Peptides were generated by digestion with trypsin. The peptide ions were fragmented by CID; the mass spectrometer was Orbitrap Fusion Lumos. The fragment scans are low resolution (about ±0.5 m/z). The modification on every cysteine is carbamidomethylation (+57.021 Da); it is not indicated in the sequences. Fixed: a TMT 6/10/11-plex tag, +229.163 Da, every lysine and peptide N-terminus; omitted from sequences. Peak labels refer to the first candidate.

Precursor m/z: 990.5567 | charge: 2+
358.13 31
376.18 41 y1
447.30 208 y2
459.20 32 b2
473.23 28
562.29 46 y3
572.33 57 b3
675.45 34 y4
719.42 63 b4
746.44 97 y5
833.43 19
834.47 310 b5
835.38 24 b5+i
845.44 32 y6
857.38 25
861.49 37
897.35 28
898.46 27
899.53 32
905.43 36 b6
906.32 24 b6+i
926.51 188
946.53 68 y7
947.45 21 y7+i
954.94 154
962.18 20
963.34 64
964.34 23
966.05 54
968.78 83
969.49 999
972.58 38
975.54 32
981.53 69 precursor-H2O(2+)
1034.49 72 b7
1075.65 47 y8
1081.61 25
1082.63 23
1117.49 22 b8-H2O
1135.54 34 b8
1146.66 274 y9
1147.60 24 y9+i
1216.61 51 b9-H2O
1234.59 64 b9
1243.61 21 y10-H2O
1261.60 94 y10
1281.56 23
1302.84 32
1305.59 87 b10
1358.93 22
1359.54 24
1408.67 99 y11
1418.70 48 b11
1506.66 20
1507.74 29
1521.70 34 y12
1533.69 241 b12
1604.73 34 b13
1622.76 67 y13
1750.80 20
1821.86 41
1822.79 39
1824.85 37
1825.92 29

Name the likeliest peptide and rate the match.
  QTLFDAETVALDAK | 0.99

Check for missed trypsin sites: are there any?
None were missed.

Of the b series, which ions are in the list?
b2, b3, b4, b5, b6, b7, b8, b9, b10, b11, b12 and b13.